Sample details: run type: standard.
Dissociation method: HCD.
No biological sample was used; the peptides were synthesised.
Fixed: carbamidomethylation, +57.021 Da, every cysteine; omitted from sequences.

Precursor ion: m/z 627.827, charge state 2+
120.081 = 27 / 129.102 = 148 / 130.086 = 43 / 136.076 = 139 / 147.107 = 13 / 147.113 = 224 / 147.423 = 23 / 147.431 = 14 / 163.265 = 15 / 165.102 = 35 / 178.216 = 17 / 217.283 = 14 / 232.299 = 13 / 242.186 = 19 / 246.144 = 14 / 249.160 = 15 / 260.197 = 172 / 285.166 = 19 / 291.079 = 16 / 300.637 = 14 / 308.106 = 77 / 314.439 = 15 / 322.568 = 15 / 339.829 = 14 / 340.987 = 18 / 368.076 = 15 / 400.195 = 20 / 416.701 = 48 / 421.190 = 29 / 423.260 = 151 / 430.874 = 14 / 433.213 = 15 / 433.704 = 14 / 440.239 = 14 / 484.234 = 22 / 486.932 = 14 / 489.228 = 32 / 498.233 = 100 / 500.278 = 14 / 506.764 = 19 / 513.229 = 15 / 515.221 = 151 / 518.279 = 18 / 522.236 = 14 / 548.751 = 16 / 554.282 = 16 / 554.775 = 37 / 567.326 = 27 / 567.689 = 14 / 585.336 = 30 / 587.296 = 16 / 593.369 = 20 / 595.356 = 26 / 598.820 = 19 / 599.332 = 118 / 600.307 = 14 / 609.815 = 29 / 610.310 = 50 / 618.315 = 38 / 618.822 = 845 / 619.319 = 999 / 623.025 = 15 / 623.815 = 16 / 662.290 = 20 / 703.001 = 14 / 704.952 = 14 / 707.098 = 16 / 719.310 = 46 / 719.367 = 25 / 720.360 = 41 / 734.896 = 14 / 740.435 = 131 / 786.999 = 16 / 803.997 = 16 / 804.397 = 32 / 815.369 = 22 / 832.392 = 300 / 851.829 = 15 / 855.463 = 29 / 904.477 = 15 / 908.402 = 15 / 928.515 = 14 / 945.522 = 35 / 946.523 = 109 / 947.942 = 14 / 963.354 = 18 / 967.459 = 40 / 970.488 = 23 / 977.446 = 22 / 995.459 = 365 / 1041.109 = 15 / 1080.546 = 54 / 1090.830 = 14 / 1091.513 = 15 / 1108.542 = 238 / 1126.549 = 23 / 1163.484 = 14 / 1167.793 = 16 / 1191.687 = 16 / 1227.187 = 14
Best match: QRDDFGIYLK
Reliability: 99%
Next best: n/a
Modifications: none; Formula: C57H87N15O17; Calculated monoisotopic mass: 1253.6404 Da; Matched intensity: 75%; Backbone bonds with an ion: 8 of 9; Residues whose order the peaks leave open: Q1-R2
Peak labels:
m/z 147.113: y1
m/z 260.197: y2
m/z 423.260: y3
m/z 593.369: y5
m/z 740.435: y6
m/z 855.463: y7
m/z 970.488: y8
m/z 285.166: b2
m/z 400.195: b3
m/z 515.221: b4
m/z 662.290: b5
m/z 719.310: b6
m/z 832.392: b7
m/z 416.701: b7++
m/z 995.459: b8
m/z 498.233: b8++
m/z 1108.542: b9
m/z 554.775: b9++
m/z 129.102: y1-H2O
m/z 130.086: y1-NH3
m/z 242.186: y2-H2O
m/z 815.369: b7-NH3
m/z 977.446: b8-H2O
m/z 489.228: b8-H2O++
m/z 1091.513: b9-NH3
m/z 804.397: a7
m/z 967.459: a8
m/z 1080.546: a9
m/z 618.822: precursor-H2O++
m/z 619.319: precursor-NH3++
m/z 120.081: Imm-F
m/z 136.076: Imm-Y